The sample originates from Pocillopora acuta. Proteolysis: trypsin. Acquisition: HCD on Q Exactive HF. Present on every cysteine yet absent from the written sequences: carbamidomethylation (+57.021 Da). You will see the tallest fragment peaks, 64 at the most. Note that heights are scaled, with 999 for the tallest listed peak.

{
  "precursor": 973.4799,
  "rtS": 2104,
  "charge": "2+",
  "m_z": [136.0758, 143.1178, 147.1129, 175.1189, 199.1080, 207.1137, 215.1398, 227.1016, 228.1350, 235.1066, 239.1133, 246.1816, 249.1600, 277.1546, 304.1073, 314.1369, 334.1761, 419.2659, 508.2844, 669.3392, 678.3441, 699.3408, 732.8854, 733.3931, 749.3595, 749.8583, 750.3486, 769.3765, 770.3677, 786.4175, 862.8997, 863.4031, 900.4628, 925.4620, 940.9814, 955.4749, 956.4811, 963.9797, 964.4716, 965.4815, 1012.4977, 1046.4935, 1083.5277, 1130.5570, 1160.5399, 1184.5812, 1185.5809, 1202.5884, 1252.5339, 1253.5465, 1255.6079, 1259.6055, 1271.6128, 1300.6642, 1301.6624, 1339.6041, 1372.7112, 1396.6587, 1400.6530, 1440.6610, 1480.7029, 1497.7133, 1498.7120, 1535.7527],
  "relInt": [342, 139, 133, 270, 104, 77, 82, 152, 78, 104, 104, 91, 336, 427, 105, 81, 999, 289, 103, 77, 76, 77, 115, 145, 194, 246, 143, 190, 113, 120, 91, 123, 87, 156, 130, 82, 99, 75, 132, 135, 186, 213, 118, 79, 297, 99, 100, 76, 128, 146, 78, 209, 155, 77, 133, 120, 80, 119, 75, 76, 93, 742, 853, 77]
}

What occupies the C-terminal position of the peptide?
That is arginine (R).

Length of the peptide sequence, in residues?
16 residues.

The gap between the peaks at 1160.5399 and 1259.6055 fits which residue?
Delta = 99.0656; match: valine (V) (residue mass 99.0684).

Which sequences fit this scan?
{"SFITTHVNPYYDSFVR": "near certain"}

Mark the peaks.
136.0758 is Y immonium; 175.1189 is y1; 207.1137 is a2; 235.1066 is b2; 508.2844 is y4; 669.3392 is b6-H2O; 749.3595 is y12++; 749.8583 is y12++ isotope; 786.4175 is b7; 900.4628 is b8; 964.4716 is precursor-H2O++; 1046.4935 is y8; 1160.5399 is y9; 1259.6055 is y10; 1396.6587 is y11; 1480.7029 is y12-NH3; 1497.7133 is y12; 1498.7120 is y12 isotope
Probably mixed in: LYGIPESTASGVSSFSDVK (2+), giving 147.1129 is y1; 246.1816 is y2; 277.1546 is b2; 334.1761 is b3; 769.3765 is y7; 925.4620 is y9; 1012.4977 is y10; 1083.5277 is y11; 1184.5812 is y12; 1271.6128 is y13; 1400.6530 is y14